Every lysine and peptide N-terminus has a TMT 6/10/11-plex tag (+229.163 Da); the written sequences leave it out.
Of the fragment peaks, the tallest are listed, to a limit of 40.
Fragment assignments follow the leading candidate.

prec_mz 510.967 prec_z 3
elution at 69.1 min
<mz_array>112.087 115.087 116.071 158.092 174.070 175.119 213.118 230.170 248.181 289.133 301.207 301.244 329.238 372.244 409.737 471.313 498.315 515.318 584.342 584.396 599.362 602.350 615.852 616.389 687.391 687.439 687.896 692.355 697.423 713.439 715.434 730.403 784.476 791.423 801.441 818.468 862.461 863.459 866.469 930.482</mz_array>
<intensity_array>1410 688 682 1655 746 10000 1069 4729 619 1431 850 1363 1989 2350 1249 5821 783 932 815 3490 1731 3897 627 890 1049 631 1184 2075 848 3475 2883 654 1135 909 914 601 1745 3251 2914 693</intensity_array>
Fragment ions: 175.119 = y1+ +R, 616.389 = y5+, 818.468 = y7+ +AM, 409.737 = y7++, 615.852 = y11++, 301.207 = b1+ +A, 372.244 = b2+ +A, 471.313 = b3+ +V, 584.396 = b4+ +L, 713.439 = b5+ +E, 784.476 = b6+ +A, 158.092 = y1-NH3+, 498.315 = y4-NH3+, 599.362 = y5-NH3+, 730.403 = y6-NH3+, 801.441 = y7-NH3+, 930.482 = y8-NH3+, 112.087 = imm(R-NH3), 230.170 = cleaved tag
Rank 1: AAVLEAMTALRR (confidence 0.99)
Calculated mass: 1529.8915 Da | From protein: Delta-aminolevulinic acid dehydratase (ALAD, A0A9L0RDT1) | Organism: Equus caballus | Order not fixed by the main ion series: T8-R11

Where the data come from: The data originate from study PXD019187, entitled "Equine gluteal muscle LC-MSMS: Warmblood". Origin (species): Equus caballus. Experimental condition: strain: Warmblood; material: gluteus medius muscle; mixed groups: myofibrillar myopathy and control horses in one TMT10 set; extract: RIPA buffer protein extract, tryptic peptides. Digestion of the proteins employed trypsin. Run on Q Exactive HF.